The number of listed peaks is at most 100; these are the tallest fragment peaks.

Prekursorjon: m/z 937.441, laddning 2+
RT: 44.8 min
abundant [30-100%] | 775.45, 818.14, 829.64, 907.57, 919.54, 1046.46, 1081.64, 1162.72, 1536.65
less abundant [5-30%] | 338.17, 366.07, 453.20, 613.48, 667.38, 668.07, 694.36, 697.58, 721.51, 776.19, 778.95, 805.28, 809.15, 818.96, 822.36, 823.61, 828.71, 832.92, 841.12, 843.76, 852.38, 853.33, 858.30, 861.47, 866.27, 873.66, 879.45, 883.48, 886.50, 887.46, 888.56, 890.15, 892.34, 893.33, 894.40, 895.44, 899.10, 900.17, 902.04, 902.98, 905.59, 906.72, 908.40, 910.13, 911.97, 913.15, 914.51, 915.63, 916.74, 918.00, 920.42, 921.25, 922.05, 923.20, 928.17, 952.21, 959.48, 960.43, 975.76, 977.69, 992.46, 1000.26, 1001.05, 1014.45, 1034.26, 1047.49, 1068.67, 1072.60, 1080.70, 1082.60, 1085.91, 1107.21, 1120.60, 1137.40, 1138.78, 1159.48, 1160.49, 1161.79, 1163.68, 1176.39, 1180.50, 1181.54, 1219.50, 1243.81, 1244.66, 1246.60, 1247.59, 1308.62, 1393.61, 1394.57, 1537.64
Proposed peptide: TSEYFSLSHQQLDYR
Conf.: almost certain
Modifications: none; Theoretical neutral mass: 1872.8642 Da; Matched intensity: 24%; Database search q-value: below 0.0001; Species: Mus musculus; Precursor neutral mass: 1872.867 Da
Assigned peaks: 338.17 is y2, 694.36 is y5, 778.95 is y12(2+), 805.28 is y6-NH3, 822.36 is y6, 959.48 is y7, 960.43 is y7 13C, 1046.46 is y8, 1047.49 is y8 13C, 1159.48 is y9, 1160.49 is y9 13C, 1180.50 is b10, 1181.54 is b10 13C, 1246.60 is y10, 1247.59 is y10 13C, 1308.62 is b11, 1393.61 is y11, 1394.57 is y11 13C, 1536.65 is b13, 1537.64 is b13 13C

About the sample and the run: The sample is from Mus musculus. Recorded for this sample: material: pulmonary artery smooth muscle cells; genotype: BMPR2 mutant, PERK conditional knockout; treatment: hypoxia. The digest was prepared with trypsin. Instrument | Orbitrap Fusion ETD. Low-resolution MS/MS; allow 0.5 m/z on fragment masses.